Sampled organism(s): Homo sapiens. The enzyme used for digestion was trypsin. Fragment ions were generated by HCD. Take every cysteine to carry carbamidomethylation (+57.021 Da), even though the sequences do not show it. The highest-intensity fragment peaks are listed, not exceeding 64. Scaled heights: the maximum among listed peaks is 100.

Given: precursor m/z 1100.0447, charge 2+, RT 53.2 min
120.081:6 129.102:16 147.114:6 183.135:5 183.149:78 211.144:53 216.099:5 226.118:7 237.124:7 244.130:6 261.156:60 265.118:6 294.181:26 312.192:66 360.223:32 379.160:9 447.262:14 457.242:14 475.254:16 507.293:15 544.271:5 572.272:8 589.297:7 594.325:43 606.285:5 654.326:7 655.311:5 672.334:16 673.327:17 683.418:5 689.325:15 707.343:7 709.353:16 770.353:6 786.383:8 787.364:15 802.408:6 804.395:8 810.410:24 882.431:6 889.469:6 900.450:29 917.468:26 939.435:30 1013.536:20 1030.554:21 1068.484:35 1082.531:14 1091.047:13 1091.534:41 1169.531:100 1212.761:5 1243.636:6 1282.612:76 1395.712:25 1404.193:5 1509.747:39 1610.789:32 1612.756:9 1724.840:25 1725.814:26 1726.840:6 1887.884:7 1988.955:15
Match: PITYNTNLLTEETDSFVNK 99%
Modifications: none; Monoisotopic mass: 2198.0743 Da; Precursor error: +0.3 ppm; Matched intensity: 88%; Protein: Tubulin polyglutamylase complex subunit 2 (TPGS2, Q68CL5); Observed mass: 2198.075 Da; Residues whose order the peaks leave open: P1-I2
Explained peaks:
120.081 6 imm F
129.102 16 y1-H2O
147.114 6 y1
183.135 5 n/a
183.149 78 a2
211.144 53 b2
216.099 5 internal-NT
226.118 7 n/a
237.124 7 internal-TY-CO
244.130 6 y2-NH3
261.156 60 y2
265.118 6 internal-TY
294.181 26 b3-H2O
312.192 66 b3
360.223 32 y3
379.160 9 internal-TYN
447.262 14 a4
457.242 14 b4-H2O
475.254 16 b4
507.293 15 y4
544.271 5 n/a
572.272 8 b5-NH3
589.297 7 b5
594.325 43 y5
606.285 5 n/a
654.326 7 n/a
655.311 5 n/a
672.334 16 b6-H2O
673.327 17 b6-NH3
683.418 5 n/a
689.325 15 n/a
707.343 7 n/a
709.353 16 y6
770.353 6 n/a
786.383 8 b7-H2O
787.364 15 b7-NH3
802.408 6 n/a
804.395 8 b7
810.410 24 y7
882.431 6 n/a
889.469 6 n/a
900.450 29 b8-NH3
917.468 26 b8
939.435 30 y8
1013.536 20 b9-NH3
1030.554 21 b9
1068.484 35 y9
1082.531 14 n/a
1091.047 13 parent-H2O++
1091.534 41 parent-NH3++
1169.531 100 y10
1212.761 5 n/a
1243.636 6 b11-NH3
1282.612 76 y11
1395.712 25 y12
1404.193 5 n/a
1509.747 39 y13
1610.789 32 y14
1612.756 9 n/a
1724.840 25 y15
1725.814 26 n/a
1726.840 6 n/a
1887.884 7 y16
1988.955 15 y17